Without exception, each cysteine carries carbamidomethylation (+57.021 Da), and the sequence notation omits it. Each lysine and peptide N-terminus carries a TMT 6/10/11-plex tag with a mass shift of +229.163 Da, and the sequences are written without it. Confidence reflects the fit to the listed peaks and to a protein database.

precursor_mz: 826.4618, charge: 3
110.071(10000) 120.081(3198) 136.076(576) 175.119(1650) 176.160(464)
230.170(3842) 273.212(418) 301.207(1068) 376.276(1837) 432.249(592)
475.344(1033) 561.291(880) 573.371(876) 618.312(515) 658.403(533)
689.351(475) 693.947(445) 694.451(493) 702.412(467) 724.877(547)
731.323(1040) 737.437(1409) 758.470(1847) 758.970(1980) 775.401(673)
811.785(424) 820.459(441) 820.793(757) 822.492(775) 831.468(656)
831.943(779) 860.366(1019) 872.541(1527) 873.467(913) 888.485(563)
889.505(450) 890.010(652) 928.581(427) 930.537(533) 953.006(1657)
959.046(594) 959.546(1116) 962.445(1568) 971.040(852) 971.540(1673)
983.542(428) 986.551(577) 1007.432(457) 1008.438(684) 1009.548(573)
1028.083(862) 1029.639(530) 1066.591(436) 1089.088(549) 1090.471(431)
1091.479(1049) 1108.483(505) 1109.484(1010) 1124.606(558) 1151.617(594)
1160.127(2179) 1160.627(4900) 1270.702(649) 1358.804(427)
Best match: AMEGAGTDEKTLIEILATR [confident]
Modified residues: only the fixed ones
Monoisotopic mass: 2476.3613 Da
Mass error: +0.9 ppm
Intensity explained: 39%
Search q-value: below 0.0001
Measured neutral mass: 2476.364 Da
Order not fixed by the main ion series: G6-D8, L16-T18
Labelled peaks: 175.12 y1 | 230.17 tag ion | 273.21 a1 | 301.21 b1 | 432.25 b2 | 561.29 b3 | 573.37 y5 | 618.31 b4 | 689.35 b5 | 693.95 y10++ | 694.45 y10++ 13C | 702.41 y6 | 724.88 b10++ | 758.47 y11++ | 758.97 y11++ 13C | 775.40 b11++ | 820.46 parent-H2O+++ | 820.79 parent-NH3+++ | 831.94 b12++ | 888.49 b13++ | 928.58 y8 | 930.54 y15++ | 953.01 b14++ | 959.05 y16++ | 959.55 y16++ 13C | 962.45 b8 | 1009.55 b15++ | 1029.64 y9 | 1089.09 y18++ | 1091.48 b9

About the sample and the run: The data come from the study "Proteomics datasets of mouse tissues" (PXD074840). Organism(s): Mus musculus. The protease here was trypsin. Note that the data were acquired on Orbitrap Exploris 240 with HCD fragmentation.